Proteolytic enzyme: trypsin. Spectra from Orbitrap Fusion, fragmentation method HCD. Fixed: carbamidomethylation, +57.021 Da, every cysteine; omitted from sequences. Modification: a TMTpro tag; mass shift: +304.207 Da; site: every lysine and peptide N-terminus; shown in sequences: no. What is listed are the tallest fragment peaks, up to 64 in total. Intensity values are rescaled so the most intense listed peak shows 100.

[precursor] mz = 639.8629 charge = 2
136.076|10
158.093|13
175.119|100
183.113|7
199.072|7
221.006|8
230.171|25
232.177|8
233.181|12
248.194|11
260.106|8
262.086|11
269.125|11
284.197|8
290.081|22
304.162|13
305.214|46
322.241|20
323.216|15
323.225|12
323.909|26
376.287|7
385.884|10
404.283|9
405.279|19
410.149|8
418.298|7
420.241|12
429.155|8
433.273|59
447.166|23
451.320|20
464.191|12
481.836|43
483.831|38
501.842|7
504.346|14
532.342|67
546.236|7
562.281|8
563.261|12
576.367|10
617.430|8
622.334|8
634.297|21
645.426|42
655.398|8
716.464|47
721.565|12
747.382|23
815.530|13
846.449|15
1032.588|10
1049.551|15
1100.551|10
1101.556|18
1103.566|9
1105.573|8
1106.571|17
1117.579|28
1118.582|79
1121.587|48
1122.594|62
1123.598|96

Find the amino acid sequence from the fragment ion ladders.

A neutral mass of 1277.711 Da follows from the precursor at m/z 639.8629 with charge 2+.

Here is the y series, read from the C-terminus and starting from water plus a proton (19.018):
y1 175.119: +156.101 = R
y2 304.162: +129.043 = E
y3 464.191: +160.029 = C(+57.02)
y4 563.261: +99.070 = V
y5 634.297: +71.036 = A
y6 747.382: +113.085 = L/I
y7 846.449: +99.067 = V
Whole peptide (MH+) minus the last y ion: 432.27 = Q with the terminal +304.21

Series: b; read from: N-terminus; start: a proton (1.007):
b1 433.273: +432.266 = Q with the terminal +304.21
b2 532.342: +99.069 = V
b3 645.426: +113.084 = L/I
b4 716.464: +71.038 = A
b5 815.530: +99.066 = V
MH+ minus water minus the last b ion: 445.18 = residues not identified by this step

It matches QVIAVCER, which is 1277.709 Da by calculation. Telling L from I takes more than these masses.

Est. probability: 99%
Peak identities: y1-17 (158.093), y1 (175.119), int. VIA (284.197), y2 (304.162), intact tag (305.214), a1 (405.279), b1 (433.273), y3-17 (447.166), y3 (464.191), a2 (504.346), b2 (532.342), y4-17 (546.236), y4 (563.261), a3 (617.430), y5 (634.297), b3 (645.426), b4 (716.464), y6 (747.382), b5 (815.530), y7 (846.449)